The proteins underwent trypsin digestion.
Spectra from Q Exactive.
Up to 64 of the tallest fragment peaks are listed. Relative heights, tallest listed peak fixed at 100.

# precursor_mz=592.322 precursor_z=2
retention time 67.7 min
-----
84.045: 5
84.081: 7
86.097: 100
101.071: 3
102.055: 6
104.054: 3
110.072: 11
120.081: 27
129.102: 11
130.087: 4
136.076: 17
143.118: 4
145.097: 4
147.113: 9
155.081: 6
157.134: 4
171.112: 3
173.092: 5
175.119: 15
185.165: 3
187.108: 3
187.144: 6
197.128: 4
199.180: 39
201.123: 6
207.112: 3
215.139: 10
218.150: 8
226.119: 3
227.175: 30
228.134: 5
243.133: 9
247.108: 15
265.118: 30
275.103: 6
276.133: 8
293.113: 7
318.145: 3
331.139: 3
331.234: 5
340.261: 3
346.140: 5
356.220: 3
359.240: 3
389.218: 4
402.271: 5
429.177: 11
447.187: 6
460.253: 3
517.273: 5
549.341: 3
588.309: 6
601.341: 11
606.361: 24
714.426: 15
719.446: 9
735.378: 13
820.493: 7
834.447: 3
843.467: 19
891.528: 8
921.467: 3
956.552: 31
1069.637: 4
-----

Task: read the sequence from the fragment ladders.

From precursor m/z 592.322 and charge 2+, the neutral mass comes to 1182.629 Da.

The y series goes from the C-terminus, and its starting value is water plus a proton (19.018):
y1 147.113: +128.095 = K
y2 218.150: +71.037 = A
y3 331.234: +113.084 = L/I
y4 402.271: +71.037 = A
y5 549.341: +147.070 = F
y6 606.361: +57.020 = G
y7 719.446: +113.085 = L/I
y8 820.493: +101.047 = T
y9 891.528: +71.035 = A
Last y -> MH+ (whole peptide): 292.11 = a gap consistent with E + Y

These singly charged ions give only part of the sequence: (292.11 Da)ATLGFALAK. L stands for leucine or isoleucine, which have the same mass.

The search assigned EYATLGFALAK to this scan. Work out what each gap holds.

292.11 = EY (calculated 292.106)
Calculated mass 1182.628 Da; observed 1182.629 Da.

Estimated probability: 99%
Ions assigned: [(84.045, "immonium E-H2O"), (84.081, "immonium K-NH3"), (86.097, "immonium L/I"), (102.055, "a1"), (120.081, "immonium F"), (129.102, "y1-H2O"), (130.087, "y1-NH3"), (136.076, "immonium Y"), (143.118, "internal LG-CO"), (145.097, "internal AT-CO"), (147.113, "y1"), (155.081, "internal AT-H2O"), (171.112, "internal LG"), (173.092, "internal AT"), (187.144, "internal TL-CO"), (197.128, "internal TL-H2O"), (201.123, "y2-NH3"), (215.139, "internal TL"), (218.150, "y2"), (265.118, "a2"), (275.103, "b2-H2O"), (276.133, "internal GFA"), (293.113, "b2"), (331.234, "y3"), (346.140, "b3-H2O"), (389.218, "internal LGFA"), (402.271, "y4"), (447.187, "b4-H2O"), (549.341, "y5"), (606.361, "y6"), (719.446, "y7"), (820.493, "y8"), (891.528, "y9")]
Probably mixed in: ILLEINQAIR/2 at m/z 591.86, with y1 175.119, b2 227.175, b3 340.261, y3 359.240, y5 601.341, y6 714.426, y7 843.467, y8 956.552, y9 1069.637